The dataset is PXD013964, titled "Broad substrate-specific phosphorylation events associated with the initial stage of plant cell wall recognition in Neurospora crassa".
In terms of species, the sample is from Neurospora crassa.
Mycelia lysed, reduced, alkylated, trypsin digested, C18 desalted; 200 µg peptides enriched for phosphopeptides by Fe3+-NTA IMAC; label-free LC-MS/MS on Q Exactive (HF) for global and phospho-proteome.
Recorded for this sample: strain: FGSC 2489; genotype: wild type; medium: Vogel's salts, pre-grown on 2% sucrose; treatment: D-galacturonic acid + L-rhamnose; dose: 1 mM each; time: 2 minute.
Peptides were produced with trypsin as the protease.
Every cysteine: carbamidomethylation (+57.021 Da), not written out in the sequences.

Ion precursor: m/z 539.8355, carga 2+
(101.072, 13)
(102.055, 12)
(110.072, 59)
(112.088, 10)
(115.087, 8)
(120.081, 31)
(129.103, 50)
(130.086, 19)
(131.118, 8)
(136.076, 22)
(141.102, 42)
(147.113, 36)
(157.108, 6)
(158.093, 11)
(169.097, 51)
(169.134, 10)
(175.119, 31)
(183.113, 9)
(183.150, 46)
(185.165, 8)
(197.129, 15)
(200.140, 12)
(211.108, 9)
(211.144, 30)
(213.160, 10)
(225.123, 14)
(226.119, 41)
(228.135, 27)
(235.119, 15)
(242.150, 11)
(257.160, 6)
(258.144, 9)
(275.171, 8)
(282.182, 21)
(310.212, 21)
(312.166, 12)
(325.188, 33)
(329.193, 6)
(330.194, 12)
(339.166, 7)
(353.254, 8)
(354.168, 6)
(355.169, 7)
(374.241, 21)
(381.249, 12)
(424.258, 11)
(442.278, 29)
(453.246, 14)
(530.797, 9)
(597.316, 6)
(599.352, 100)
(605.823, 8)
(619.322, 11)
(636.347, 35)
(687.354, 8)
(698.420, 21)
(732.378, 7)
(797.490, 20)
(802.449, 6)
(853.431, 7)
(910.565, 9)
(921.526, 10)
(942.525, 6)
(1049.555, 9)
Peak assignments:
y1: 147.113
y2: 275.171
y3: 374.241
y5: 599.352
y6: 698.420
y7: 797.490
y8: 910.565
b2: 169.097
b3: 282.182
b4: 381.249
y1-H2O: 129.103
y1-NH3: 130.086
y2-H2O: 257.160
y2-NH3: 258.144
a2: 141.102
a4: 353.254
PIV internal: 310.212
VPQ internal: 325.188
VVPQ internal: 424.258
PQVQ internal: 453.246
immonium Q: 101.072
Possible sequences:
1. APIVVPQVQK (confidence 99%)
Formula: C50H87N13O13
Error: +1.7 ppm
Explained intensity: 44%
Cleavages seen: 7 of 9
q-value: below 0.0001
From protein: Tryptophan--tRNA ligase, cytoplasmic (trp-5, Q1K6W9)
Location: 433-442
Precursor neutral mass: 1077.656 Da
Order taken from the database: A1-P2, P6-Q7